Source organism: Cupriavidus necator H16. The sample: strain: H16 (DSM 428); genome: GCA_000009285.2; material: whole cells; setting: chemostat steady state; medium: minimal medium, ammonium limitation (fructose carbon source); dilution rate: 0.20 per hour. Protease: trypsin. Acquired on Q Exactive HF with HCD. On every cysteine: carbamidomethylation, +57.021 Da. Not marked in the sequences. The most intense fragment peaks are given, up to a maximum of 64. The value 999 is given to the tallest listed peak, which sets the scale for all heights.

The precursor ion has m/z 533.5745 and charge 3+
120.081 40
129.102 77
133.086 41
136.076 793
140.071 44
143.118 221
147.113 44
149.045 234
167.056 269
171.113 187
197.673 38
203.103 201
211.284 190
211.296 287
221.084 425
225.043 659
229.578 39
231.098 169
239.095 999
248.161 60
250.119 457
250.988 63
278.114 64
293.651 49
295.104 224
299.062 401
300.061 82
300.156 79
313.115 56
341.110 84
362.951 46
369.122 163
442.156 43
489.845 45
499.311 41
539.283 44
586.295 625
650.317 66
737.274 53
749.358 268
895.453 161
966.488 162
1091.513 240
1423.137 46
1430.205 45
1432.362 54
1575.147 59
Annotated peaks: 129.102 -> y1-H2O | 136.076 -> Imm-Y | 147.113 -> y1 | 248.161 -> y2 | 250.119 -> a2 | 278.114 -> b2 | 293.651 -> y6++ | 586.295 -> y6 | 737.274 -> b7 | 749.358 -> y7 | 1091.513 -> y11
What it could be:
* NYTEGGDLYGGSHTK - firm
Molecular formula: C68H99N19O26; Precursor error: +0.5 ppm; Intensity explained: 31%; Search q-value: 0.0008; Source protein: Uncharacterized protein (H16_A1359, Q0KBX4); Residues the ladder does not order: N1-Y2, T3-E4, G5-D7, G10-H13